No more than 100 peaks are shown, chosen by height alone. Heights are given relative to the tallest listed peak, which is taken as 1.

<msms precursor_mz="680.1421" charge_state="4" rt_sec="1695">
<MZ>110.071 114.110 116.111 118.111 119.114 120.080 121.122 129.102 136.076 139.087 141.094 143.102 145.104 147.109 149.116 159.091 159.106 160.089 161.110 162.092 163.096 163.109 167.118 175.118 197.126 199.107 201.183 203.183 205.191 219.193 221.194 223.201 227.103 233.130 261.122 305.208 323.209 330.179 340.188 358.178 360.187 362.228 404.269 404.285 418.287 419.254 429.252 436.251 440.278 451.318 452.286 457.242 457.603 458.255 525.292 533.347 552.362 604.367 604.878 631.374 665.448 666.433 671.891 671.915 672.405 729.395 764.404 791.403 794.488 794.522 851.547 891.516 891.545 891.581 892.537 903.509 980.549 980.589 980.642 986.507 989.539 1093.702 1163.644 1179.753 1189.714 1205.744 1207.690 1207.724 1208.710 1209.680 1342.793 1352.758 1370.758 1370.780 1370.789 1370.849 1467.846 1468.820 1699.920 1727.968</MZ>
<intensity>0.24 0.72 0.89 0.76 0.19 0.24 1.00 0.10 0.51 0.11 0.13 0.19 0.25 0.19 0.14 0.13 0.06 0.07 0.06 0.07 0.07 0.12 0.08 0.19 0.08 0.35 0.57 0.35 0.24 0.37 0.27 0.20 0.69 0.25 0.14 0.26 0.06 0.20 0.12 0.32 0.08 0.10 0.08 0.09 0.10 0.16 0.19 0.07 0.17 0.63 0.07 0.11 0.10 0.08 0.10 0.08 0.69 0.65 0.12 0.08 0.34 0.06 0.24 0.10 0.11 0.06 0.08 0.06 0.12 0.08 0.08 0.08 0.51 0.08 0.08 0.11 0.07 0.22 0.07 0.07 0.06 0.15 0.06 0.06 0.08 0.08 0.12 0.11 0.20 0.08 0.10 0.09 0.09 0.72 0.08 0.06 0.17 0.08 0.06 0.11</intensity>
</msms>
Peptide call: (+304.21)-NK(+304.21)ELNYPPYVPEITK(+304.21)
Conf.: very high
Next best: n/a
Modifications: an iTRAQ 8-plex tag on the N-terminus, an iTRAQ 8-plex tag on K2 and an iTRAQ 8-plex tag on K15 | Formula: C105[13C]21H201N28[15N]3O34 | Monoisotopic mass: 2716.5568 Da | Precursor error: -6.4 ppm | Intensity explained: 45% | Backbone bonds with an ion: 13 of 14 | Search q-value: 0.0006 | Protein: P-type domain-containing protein (SI, A0ABI7WVT0) | Position in protein: 1414-1428 | Species: Felis catus
Labelled peaks:
  114.110 reporter
  116.111 reporter
  118.111 reporter
  119.114 reporter
  121.122 reporter
  136.076 imm Y
  340.188 PEI internal
  358.178 YPP internal
  419.254 b1
  451.318 y1
  457.242 PPYV internal
  552.362 y2
  604.367 b5²⁺
  665.448 y3
  794.488 y4
  851.547 b2
  891.545 y5
  980.589 b3
  1093.702 b4
  1189.714 b5-H2O
  1207.724 b5
  1342.793 a6
  1352.758 b6-H2O
  1370.789 b6
  1467.846 b7
  1727.968 b9

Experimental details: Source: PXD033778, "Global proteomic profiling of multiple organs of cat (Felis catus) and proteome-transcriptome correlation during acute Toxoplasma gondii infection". Organism: Felis catus. Recorded for this sample: time: 7 days post-infection. The peptides result from digestion with trypsin. The data come from TripleTOF 5600.